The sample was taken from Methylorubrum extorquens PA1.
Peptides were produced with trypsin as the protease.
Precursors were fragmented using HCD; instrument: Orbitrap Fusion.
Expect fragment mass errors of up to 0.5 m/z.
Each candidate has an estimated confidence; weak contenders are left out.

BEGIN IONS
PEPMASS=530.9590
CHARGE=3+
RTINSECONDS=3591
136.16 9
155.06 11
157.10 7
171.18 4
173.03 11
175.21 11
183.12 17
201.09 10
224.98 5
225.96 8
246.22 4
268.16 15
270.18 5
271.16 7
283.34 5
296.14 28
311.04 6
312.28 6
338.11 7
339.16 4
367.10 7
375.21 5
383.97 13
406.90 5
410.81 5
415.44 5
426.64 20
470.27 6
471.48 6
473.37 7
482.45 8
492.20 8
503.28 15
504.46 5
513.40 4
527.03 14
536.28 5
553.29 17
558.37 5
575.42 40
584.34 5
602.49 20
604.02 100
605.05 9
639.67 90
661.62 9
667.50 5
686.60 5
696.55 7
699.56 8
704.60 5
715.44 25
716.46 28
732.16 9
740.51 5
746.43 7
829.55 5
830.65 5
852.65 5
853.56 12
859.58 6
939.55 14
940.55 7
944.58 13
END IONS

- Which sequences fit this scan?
  EALAGPISHLVEQAR (high, 99%)

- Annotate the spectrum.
  157.10 -> y1-H2O, 173.03 -> a2, 175.21 -> y1, 183.12 -> b2-H2O, 201.09 -> b2, 246.22 -> y2, 296.14 -> b3-H2O, 383.97 -> y10 3+, 426.64 -> y7 2+ or y12 3+, 470.27 -> y8 2+, 503.28 -> y4, 504.46 -> y4 isotope, 527.03 -> y9 2+, 575.42 -> y10 2+, 584.34 -> y5-H2O, 602.49 -> y5, 604.02 -> y11 2+, 639.67 -> y12 2+, 715.44 -> y6, 852.65 -> y7, 939.55 -> y8, 940.55 -> y8 isotope

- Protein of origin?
  UspA domain-containing protein (TK0001_4715, A0A2N9AVN2), residues 90 to 104; number of other genes with the same peptide: 1.

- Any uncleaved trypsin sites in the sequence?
  Count: 0.